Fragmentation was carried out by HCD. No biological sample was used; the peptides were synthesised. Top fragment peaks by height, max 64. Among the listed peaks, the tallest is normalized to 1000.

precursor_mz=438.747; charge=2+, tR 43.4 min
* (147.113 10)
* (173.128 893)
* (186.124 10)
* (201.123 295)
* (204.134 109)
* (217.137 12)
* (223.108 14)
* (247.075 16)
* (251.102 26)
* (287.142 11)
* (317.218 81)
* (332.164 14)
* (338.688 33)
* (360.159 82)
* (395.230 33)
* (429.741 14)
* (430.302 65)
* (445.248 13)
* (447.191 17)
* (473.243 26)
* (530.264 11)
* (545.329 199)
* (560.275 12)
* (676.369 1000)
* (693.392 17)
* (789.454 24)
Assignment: SLMDIIGK
Assignment confidence: 0.99
Mods: none
Intensity explained: 97%
Bond coverage: 7 of 7
Stretches of unproven order: none
Assigned peaks: y1 147.113; y2 204.134; y3 317.218; y4 430.302; y5 545.329; y6 676.369; y6^2 338.688; y7 789.454; y7^2 395.230; b2 201.123; b3 332.164; b4 447.191; b5 560.275; y2-18 186.124; a2 173.128; precursor-18^2 429.741; int MD 247.075; int LMD 360.159; int LMDI 473.243